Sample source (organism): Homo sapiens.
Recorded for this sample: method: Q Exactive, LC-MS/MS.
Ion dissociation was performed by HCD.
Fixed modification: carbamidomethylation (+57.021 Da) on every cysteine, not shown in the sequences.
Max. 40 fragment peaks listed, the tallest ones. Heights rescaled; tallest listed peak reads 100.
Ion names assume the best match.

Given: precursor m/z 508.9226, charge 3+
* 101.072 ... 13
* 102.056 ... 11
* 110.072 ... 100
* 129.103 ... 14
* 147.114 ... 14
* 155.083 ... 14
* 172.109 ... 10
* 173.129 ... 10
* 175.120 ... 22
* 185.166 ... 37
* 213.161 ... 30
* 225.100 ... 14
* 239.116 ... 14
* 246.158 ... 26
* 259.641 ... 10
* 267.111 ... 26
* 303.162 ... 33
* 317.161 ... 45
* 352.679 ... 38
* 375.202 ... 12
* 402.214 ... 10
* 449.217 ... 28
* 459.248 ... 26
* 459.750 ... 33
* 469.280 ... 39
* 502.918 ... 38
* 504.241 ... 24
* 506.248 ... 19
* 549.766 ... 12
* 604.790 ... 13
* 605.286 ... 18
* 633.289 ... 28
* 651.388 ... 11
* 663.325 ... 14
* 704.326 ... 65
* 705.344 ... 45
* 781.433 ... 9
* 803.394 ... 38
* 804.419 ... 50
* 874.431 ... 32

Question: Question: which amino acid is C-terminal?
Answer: Arginine, symbol R.

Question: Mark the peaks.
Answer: 175.12 = y(1) +R, 246.16 = y(2) +A, 375.20 = y(3) +E, 504.24 = y(4) +E, 633.29 = y(5) +E, 704.33 = y(6) +A, 803.39 = y(7) +V, 874.43 = y(8) +A, 506.25 = y(9)++ +H, 549.77 = y(10)++ +S, 663.33 = y(12)++ +VQ, 604.79 = y(11)-H2O++, 605.29 = y(11)-NH3++, 317.16 = b(6)-H2O++, 352.68 = b(7)-H2O++, 402.21 = b(8)-H2O++, 101.07 = a(1), 172.11 = a(2), 502.92 = p-H2O+++, 225.10 = int(SH), 102.06 = E immonium, 110.07 = H immonium

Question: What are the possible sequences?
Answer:
1) QAVQSHAVAEEEAR, probability 99%

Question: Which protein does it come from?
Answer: MICOS complex subunit MIC60 (IMMT, Q16891), residues 551 to 564.

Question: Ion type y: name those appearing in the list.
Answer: y1, y2, y3, y4, y5, y6, y7, y8, y9, y10 and y12.